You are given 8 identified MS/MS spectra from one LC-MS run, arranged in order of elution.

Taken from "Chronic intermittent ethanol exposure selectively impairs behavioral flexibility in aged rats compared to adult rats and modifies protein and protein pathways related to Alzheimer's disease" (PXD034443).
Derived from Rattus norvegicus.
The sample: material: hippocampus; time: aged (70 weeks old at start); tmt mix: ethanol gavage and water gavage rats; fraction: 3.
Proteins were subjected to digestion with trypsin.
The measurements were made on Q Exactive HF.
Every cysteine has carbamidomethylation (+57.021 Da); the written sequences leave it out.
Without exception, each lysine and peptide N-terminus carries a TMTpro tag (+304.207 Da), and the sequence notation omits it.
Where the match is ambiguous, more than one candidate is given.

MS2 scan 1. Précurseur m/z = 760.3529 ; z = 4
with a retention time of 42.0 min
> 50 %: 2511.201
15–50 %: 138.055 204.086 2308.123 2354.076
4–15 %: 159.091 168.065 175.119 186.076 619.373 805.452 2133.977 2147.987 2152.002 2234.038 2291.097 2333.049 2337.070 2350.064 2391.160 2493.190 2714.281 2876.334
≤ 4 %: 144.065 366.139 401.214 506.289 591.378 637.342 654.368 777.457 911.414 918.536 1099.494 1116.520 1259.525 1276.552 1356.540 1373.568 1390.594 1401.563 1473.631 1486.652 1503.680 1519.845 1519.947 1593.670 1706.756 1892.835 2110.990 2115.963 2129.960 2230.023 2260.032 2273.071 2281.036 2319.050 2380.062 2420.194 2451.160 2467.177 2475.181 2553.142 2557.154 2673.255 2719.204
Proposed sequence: GGSLWLN[Glycan:HexNAc2Hex2]CSTNCPRPER - 90%
PTMs: an N-glycan of composition HexNAc2Hex2 on N7
Precursor error: +0.3 ppm
Bond coverage: 9 of 16
What each peak is:
m/z 138.055: HexNAc fragment oxonium
m/z 144.065: HexNAc fragment oxonium
m/z 159.091: imm W
m/z 168.065: HexNAc-2H2O oxonium
m/z 175.119: y1
m/z 186.076: HexNAc-H2O oxonium
m/z 204.086: HexNAc oxonium
m/z 366.139: HexHexNAc oxonium
m/z 401.214: y3
m/z 506.289: b3
m/z 591.378: a4
m/z 619.373: b4
m/z 637.342: y5-NH3
m/z 654.368: y5
m/z 777.457: a5
m/z 805.452: b5
m/z 911.414: y7-NH3
m/z 918.536: b6
m/z 1099.494: y9-NH3
m/z 1116.520: y9
m/z 1259.525: y10-NH3
m/z 1276.552: y10
m/z 1373.568: y11-NH3
m/z 1390.594: y11
m/z 1486.652: y12-NH3
m/z 1503.680: y12
m/z 2308.123: Y0
m/z 2511.201: Y1
m/z 2714.281: Y2
m/z 2876.334: Y3

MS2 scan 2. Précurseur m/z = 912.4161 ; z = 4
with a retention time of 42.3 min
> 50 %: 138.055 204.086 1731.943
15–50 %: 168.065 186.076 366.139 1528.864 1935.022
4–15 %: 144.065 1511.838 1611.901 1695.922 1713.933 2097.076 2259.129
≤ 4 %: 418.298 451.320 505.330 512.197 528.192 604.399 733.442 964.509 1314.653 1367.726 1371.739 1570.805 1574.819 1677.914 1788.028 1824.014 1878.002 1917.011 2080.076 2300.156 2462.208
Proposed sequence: LSVECANK plus an N-glycan near 2118 Da; its composition is open - 90%
What each peak is:
m/z 138.055: HexNAc fragment oxonium
m/z 144.065: HexNAc fragment oxonium
m/z 168.065: HexNAc-2H2O oxonium
m/z 186.076: HexNAc-H2O oxonium
m/z 204.086: HexNAc oxonium
m/z 366.139: HexHexNAc oxonium
m/z 418.298: b1
m/z 451.320: y1
m/z 505.330: b2
m/z 512.197: HexHexNAcFuc oxonium
m/z 528.192: Hex2HexNAc oxonium
m/z 604.399: b3
m/z 733.442: b4
m/z 964.509: b6
m/z 1528.864: Y0
m/z 1731.943: Y1
m/z 1878.002: Y1+Fuc
m/z 1935.022: Y2
m/z 2097.076: Y3
m/z 2259.129: Y4

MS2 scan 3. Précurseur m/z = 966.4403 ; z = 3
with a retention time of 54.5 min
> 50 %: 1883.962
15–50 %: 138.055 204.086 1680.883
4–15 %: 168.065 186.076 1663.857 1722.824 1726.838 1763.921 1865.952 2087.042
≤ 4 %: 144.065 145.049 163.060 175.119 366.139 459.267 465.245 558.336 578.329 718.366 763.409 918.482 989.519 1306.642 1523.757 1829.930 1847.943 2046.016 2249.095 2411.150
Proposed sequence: CLN[Glycan:HexNAc2Hex5]ASLCVGGVAR - 90%
PTMs: an N-glycan of composition HexNAc2Hex5 on N3
Precursor error: -0.3 ppm
Bond coverage: 8 of 12
What each peak is:
m/z 138.055: HexNAc fragment oxonium
m/z 144.065: HexNAc fragment oxonium
m/z 168.065: HexNAc-2H2O oxonium
m/z 175.119: y1
m/z 186.076: HexNAc-H2O oxonium
m/z 204.086: HexNAc oxonium
m/z 366.139: HexHexNAc oxonium
m/z 459.267: y5
m/z 465.245: b1
m/z 558.336: y6
m/z 578.329: b2
m/z 718.366: y7
m/z 763.409: b4
m/z 918.482: y9
m/z 989.519: y10
m/z 1680.883: Y0
m/z 1883.962: Y1
m/z 2087.042: Y2
m/z 2249.095: Y3
m/z 2411.150: Y4

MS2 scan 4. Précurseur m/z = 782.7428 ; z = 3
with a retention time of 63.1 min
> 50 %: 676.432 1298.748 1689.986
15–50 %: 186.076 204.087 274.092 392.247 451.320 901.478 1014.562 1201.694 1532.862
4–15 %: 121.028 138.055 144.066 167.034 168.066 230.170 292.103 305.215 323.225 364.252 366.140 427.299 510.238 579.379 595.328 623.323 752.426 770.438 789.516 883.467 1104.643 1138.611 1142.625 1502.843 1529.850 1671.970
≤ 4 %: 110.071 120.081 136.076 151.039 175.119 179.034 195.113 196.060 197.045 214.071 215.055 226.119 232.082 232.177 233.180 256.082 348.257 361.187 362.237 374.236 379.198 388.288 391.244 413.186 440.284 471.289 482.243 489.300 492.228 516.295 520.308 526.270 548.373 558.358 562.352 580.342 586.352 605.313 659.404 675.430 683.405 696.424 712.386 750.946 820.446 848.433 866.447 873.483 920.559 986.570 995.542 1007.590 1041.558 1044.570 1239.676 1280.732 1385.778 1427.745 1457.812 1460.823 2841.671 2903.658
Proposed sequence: SPPPSMLPQK with O-linked sugar of composition HexNAc1Hex1NeuAc1 (+656.228 Da) (unlocalised) - 90%
What each peak is:
m/z 138.055: HexNAc fragment oxonium
m/z 144.066: HexNAc fragment oxonium
m/z 168.066: HexNAc-2H2O oxonium
m/z 186.076: HexNAc-H2O oxonium
m/z 195.113: int. PP
m/z 204.087: HexNAc oxonium
m/z 226.119: int. PQ
m/z 274.092: NeuAc-H2O oxonium
m/z 292.103: NeuAc oxonium
m/z 305.215: whole tag
m/z 364.252: a1
m/z 366.140: HexHexNAc oxonium
m/z 379.198: int. PPPS
m/z 392.247: b1
m/z 413.186: int. PPSM
m/z 451.320: y1
m/z 471.289: b2-H2O
m/z 489.300: b2
m/z 510.238: int. PPPSM
m/z 526.270: int. PPSML
m/z 558.358: a3
m/z 562.352: y2-NH3
m/z 579.379: y2
m/z 586.352: b3
m/z 623.323: int. PPPSML
m/z 659.404: y3-NH3
m/z 676.432: y3
m/z 683.405: b4
m/z 752.426: b5-H2O
m/z 770.438: b5
m/z 789.516: y4
m/z 873.483: a6
m/z 883.467: b6-H2O
m/z 901.478: b6
m/z 920.559: y5
m/z 986.570: a7
m/z 1007.590: y6
m/z 1014.562: b7
m/z 1104.643: y7
m/z 1201.694: y8
m/z 1239.676: b9
m/z 1280.732: y9-H2O
m/z 1298.748: y9
m/z 1689.986: Y0

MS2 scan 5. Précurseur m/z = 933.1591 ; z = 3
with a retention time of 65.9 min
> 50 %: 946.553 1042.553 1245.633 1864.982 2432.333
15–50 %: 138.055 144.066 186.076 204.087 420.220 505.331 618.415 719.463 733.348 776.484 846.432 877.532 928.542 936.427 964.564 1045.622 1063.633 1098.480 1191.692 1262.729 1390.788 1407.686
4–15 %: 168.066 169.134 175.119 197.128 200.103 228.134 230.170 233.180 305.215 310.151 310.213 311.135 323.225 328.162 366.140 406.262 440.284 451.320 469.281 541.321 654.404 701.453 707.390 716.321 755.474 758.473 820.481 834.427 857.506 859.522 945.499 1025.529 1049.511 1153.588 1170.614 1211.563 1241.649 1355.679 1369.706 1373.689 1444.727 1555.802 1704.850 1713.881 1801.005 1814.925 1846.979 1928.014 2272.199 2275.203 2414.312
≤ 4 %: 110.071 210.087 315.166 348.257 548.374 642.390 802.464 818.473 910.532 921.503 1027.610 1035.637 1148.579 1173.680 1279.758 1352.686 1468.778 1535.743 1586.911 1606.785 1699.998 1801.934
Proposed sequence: TVLTGTSVQAQPVLPTDSASR with O-linked sugar of composition HexNAc1Hex1 (+365.132 Da) (unlocalised) - 90%
What each peak is:
m/z 138.055: HexNAc fragment oxonium
m/z 144.066: HexNAc fragment oxonium
m/z 168.066: HexNAc-2H2O oxonium
m/z 169.134: int. PV-CO
m/z 175.119: y1
m/z 186.076: HexNAc-H2O oxonium
m/z 197.128: int. PV
m/z 200.103: int. QA
m/z 204.087: HexNAc oxonium
m/z 228.134: int. VQ
m/z 305.215: whole tag
m/z 310.213: int. PVL
m/z 315.166: int. SVQ
m/z 328.162: int. QAQ
m/z 366.140: HexHexNAc oxonium
m/z 406.262: b1
m/z 420.220: y4
m/z 505.331: b2
m/z 618.415: b3
m/z 701.453: b4-H2O
m/z 716.321: y7-NH3
m/z 719.463: b4
m/z 733.348: y7
m/z 758.473: b5-H2O
m/z 776.484: b5
m/z 846.432: y8
m/z 859.522: b6-H2O
m/z 877.532: b6
m/z 945.499: y9
m/z 946.553: b7-H2O
m/z 964.564: b7
m/z 1025.529: y10-NH3
m/z 1035.637: a8
m/z 1042.553: y10
m/z 1045.622: b8-H2O
m/z 1063.633: b8
m/z 1153.588: y11-NH3
m/z 1170.614: y11
m/z 1173.680: b9-H2O
m/z 1191.692: b9
m/z 1241.649: y12
m/z 1262.729: b10
m/z 1352.686: y13-NH3
m/z 1369.706: y13
m/z 1390.788: b11
m/z 1468.778: y14
m/z 1555.802: y15
m/z 1586.911: b13
m/z 1699.998: b14
m/z 1713.881: y17
m/z 1814.925: y18
m/z 1928.014: y19
m/z 2432.333: Y0

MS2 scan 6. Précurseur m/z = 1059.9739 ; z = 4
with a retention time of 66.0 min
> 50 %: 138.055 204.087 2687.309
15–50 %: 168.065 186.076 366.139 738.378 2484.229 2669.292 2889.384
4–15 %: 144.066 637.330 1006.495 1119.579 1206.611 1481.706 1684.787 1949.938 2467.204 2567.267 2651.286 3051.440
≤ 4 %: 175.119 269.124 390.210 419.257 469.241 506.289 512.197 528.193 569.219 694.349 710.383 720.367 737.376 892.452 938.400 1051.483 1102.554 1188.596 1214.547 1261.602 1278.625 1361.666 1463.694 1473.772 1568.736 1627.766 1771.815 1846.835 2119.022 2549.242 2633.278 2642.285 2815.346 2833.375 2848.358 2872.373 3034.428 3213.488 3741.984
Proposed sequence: NSMTPGNLSPGIYLCNATNR, glycosylated (about 1753 Da of glycan, composition uncertain) - 90%
What each peak is:
m/z 138.055: HexNAc fragment oxonium
m/z 144.066: HexNAc fragment oxonium
m/z 168.065: HexNAc-2H2O oxonium
m/z 175.119: y1
m/z 186.076: HexNAc-H2O oxonium
m/z 204.087: HexNAc oxonium
m/z 269.124: int. PGN
m/z 366.139: HexHexNAc oxonium
m/z 390.210: y3
m/z 419.257: b1
m/z 469.241: int. PGNLS
m/z 506.289: b2
m/z 512.197: HexHexNAcFuc oxonium
m/z 528.193: Hex2HexNAc oxonium
m/z 637.330: b3
m/z 710.383: a4
m/z 720.367: b4-H2O
m/z 738.378: b4
m/z 892.452: b6
m/z 1006.495: b7
m/z 1102.554: b8-NH3
m/z 1119.579: b8
m/z 1188.596: b9-H2O
m/z 1206.611: b9
m/z 1261.602: y11-NH3
m/z 1278.625: y11
m/z 1473.772: b12
m/z 2484.229: Y0
m/z 2687.309: Y1
m/z 2833.375: Y1+Fuc

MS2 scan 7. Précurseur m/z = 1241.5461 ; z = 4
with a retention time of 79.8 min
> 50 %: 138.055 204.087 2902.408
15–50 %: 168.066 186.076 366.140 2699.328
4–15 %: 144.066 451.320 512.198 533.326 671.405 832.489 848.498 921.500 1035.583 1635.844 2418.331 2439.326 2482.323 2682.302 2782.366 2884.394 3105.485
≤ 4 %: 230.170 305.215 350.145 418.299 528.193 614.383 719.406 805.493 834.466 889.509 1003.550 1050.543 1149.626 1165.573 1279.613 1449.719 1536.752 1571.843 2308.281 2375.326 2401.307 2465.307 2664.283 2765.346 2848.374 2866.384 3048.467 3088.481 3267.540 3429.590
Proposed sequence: LDWLGNCSGLNDESYGYK plus an N-glycan near 2264 Da; its composition is open - 90%
What each peak is:
m/z 138.055: HexNAc fragment oxonium
m/z 144.066: HexNAc fragment oxonium
m/z 168.066: HexNAc-2H2O oxonium
m/z 186.076: HexNAc-H2O oxonium
m/z 204.087: HexNAc oxonium
m/z 305.215: whole tag
m/z 366.140: HexHexNAc oxonium
m/z 418.299: b1
m/z 451.320: y1
m/z 512.198: HexHexNAcFuc oxonium
m/z 528.193: Hex2HexNAc oxonium
m/z 533.326: b2
m/z 614.383: y2
m/z 671.405: y3
m/z 719.406: b3
m/z 832.489: b4
m/z 834.466: y4
m/z 889.509: b5
m/z 921.500: y5
m/z 1003.550: b6
m/z 1050.543: y6
m/z 1165.573: y7
m/z 1279.613: y8
m/z 1449.719: y10
m/z 1536.752: y11
m/z 2699.328: Y0
m/z 2902.408: Y1
m/z 3048.467: Y1+Fuc
m/z 3105.485: Y2
m/z 3267.540: Y3
m/z 3429.590: Y4

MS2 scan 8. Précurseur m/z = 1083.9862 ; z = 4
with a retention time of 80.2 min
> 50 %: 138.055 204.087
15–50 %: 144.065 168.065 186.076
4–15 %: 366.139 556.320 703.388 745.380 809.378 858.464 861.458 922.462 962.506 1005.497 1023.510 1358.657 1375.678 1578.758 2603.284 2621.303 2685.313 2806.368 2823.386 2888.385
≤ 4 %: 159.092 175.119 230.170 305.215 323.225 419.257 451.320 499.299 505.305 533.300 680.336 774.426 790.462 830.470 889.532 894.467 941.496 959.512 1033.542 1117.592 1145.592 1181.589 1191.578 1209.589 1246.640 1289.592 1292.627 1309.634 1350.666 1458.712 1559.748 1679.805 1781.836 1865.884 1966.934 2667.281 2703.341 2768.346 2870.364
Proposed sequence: NNM[Oxidation]EITWTPMNATSAFGPNLR with an N-glycan of about 1648 Da, composition not settled - 90%
What each peak is:
m/z 138.055: HexNAc fragment oxonium
m/z 144.065: HexNAc fragment oxonium
m/z 159.092: imm W
m/z 168.065: HexNAc-2H2O oxonium
m/z 175.119: y1
m/z 186.076: HexNAc-H2O oxonium
m/z 204.087: HexNAc oxonium
m/z 305.215: whole tag
m/z 366.139: HexHexNAc oxonium
m/z 419.257: b1
m/z 499.299: y4
m/z 505.305: a2
m/z 533.300: b2
m/z 556.320: y5
m/z 680.336: b3
m/z 703.388: y6
m/z 745.380: b4-CH4SO
m/z 774.426: y7
m/z 809.378: b4
m/z 858.464: b5-CH4SO
m/z 861.458: y8
m/z 894.467: a5
m/z 922.462: b5
m/z 959.512: b6-CH4SO
m/z 962.506: y9
m/z 1005.497: b6-H2O
m/z 1023.510: b6
m/z 1033.542: y10
m/z 1145.592: b7-CH4SO
m/z 1181.589: a7
m/z 1191.578: b7-H2O
m/z 1209.589: b7
m/z 1246.640: b8-CH4SO
m/z 1292.627: b8-H2O
m/z 1358.657: y13-NH3
m/z 1375.678: y13
m/z 1458.712: y14-H2O
m/z 2685.313: Y0
m/z 2888.385: Y1